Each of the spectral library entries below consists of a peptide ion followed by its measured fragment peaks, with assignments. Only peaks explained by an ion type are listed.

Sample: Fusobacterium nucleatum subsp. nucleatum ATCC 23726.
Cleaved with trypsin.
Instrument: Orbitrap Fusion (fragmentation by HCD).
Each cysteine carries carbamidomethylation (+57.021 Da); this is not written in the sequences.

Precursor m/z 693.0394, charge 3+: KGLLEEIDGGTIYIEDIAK
187.144	12	int(TI-CO)
201.124	8	y2-NH3
215.139	9	int(TI)
218.150	26	y2
243.134	10	int(LE)
245.077	8	int(ED)
249.160	39	int(IY-CO)
277.155	23	int(IY)
299.208	7	b3
331.235	20	y3
340.151	7	int(EID-H2O)
358.162	37	int(EID)
372.177	7	int(LEE)
412.293	16	b4
429.199	9	int(EDIA)
446.262	25	y4
521.226	38	int(YIED)
541.336	15	b5
557.294	12	b11(2+)
575.305	47	y5
670.379	34	b6
688.390	55	y6
783.463	23	b7
851.453	100	y7
898.491	24	b8
955.511	7	b9
964.539	13	y8
1012.534	19	b10
1095.571	43	b11-H2O
1113.582	34	b11
1208.654	7	b12-H2O
1226.666	9	b12
Confidence in the match: 0.99

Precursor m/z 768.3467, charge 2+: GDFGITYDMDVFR
136.076	11	Y immonium
175.119	21	y1
320.125	14	b3
322.188	10	y2
349.152	10	a4
377.146	33	b4
421.257	41	y3
667.325	46	y5
782.351	28	y6
945.415	38	y7
1046.462	100	y8
1159.546	9	y9
1216.567	19	y10
Confidence in the match: 0.98

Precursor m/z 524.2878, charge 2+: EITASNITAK
102.055	7	a1
129.102	51	y1-H2O
130.086	9	y1-NH3
145.097	19	int(TA-CO)
147.113	16	y1
173.092	12	int(TA)
200.140	12	y2-H2O
201.124	7	y2-NH3
202.083	9	int(SN)
215.139	100	a2
218.150	11	y2
225.124	11	b2-H2O
228.135	6	int(NI)
243.134	10	b2
273.120	5	int(ASN)
315.167	5	int(SNI)
319.198	34	y3
326.172	21	b3-H2O
374.168	7	int(TASN)
432.283	9	y4
546.326	11	y5
633.358	54	y6
704.395	30	y7
805.443	49	y8
Confidence in the match: 0.99

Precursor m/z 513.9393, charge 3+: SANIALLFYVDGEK
130.086	51	y1-NH3
131.082	28	a2
136.076	83	Y immonium
147.113	100	y1
273.120	33	b3
299.172	30	int(ANI)
333.177	70	y3
386.204	21	b4
448.205	67	y4
457.242	30	b5
547.274	59	y5
710.338	69	y6
857.407	43	y7
Confidence in the match: 0.99

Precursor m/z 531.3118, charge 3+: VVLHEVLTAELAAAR
145.097	12	int(TA-CO)
158.093	8	y1-NH3
171.149	30	a2
173.092	15	int(TA)
175.119	31	y1
199.144	10	b2
201.087	10	int(AE)
229.130	12	y2-NH3
246.157	12	y2
251.151	8	int(LH)
267.109	9	int(HE)
300.169	12	y3-NH3
317.194	40	y3
380.194	13	int(LHE)
388.231	100	y4
449.288	13	b4
479.262	19	int(VLHE)
501.316	68	y5
550.335	8	a5
578.331	51	b5
612.348	11	y6-H2O
630.358	45	y6
677.399	44	b6
701.396	31	y7
790.484	20	b7
802.448	18	y8
873.521	20	b8-H2O
891.530	8	b8
944.557	10	b9-H2O
1091.610	9	b10
Confidence in the match: 0.99